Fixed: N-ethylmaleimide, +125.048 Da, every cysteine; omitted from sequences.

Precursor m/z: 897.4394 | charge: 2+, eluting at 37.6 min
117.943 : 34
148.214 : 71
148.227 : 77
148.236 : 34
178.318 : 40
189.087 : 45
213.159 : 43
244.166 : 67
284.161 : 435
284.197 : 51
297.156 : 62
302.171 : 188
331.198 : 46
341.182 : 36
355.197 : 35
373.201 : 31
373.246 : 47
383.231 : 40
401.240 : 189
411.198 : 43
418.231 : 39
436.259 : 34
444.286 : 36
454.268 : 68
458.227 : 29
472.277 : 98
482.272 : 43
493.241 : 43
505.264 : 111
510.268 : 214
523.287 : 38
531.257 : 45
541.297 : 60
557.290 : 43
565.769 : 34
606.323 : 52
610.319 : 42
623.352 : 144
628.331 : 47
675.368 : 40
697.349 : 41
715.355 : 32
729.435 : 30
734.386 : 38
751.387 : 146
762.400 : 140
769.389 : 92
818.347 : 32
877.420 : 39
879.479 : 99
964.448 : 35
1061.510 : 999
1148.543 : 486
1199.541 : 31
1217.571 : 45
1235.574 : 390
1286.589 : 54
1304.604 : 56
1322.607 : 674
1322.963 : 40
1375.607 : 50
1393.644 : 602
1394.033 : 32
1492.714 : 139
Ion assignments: 244.166 y2 | 331.198 y3 | 418.231 y4 | 505.264 y5 | 675.368 y7 | 762.400 y8 | 877.420 y9 | 1061.510 y11 | 531.257 y11(2+) | 1148.543 y12 | 1235.574 y13 | 1322.607 y14 | 1393.644 y15 | 1492.714 y16 | 189.087 b2 | 302.171 b3 | 401.240 b4 | 472.277 b5 | 565.769 y12-H2O(2+) | 1217.571 y13-H2O | 1304.604 y14-H2O | 284.161 b3-H2O | 383.231 b4-H2O | 454.268 b5-H2O | 541.297 b6-H2O | 628.331 b7-H2O | 715.355 b8-H2O | 373.246 a4 | 213.159 internal-IV | 284.197 internal-IVA
Possible identities:
- STIVASSSPSDSGLSSSPK 0.99
Mods: none
Elemental formula: C73H124N20O32
Theoretical neutral mass: 1792.8691 Da
Matched intensity: 74%
Precursor neutral mass: 1792.864 Da
Peptide ends: one end was not made by the enzyme
Stretches of unproven order: S1-T2, P9-S10, G13-L14, P18-K19

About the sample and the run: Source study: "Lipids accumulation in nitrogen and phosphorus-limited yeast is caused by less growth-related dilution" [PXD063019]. Species in the dataset: Yarrowia lipolytica and Rhodotorula toruloides. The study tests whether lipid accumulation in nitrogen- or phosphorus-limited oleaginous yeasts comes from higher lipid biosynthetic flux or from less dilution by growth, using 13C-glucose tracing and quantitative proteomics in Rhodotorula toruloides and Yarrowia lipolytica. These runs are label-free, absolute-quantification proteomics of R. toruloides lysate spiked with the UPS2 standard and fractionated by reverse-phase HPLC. The sample: strain: IFO0880; material: cells; method: label-free data-dependent acquisition, Orbitrap Fusion Lumos. The sample was digested using trypsin. The spectra were recorded with HCD fragmentation.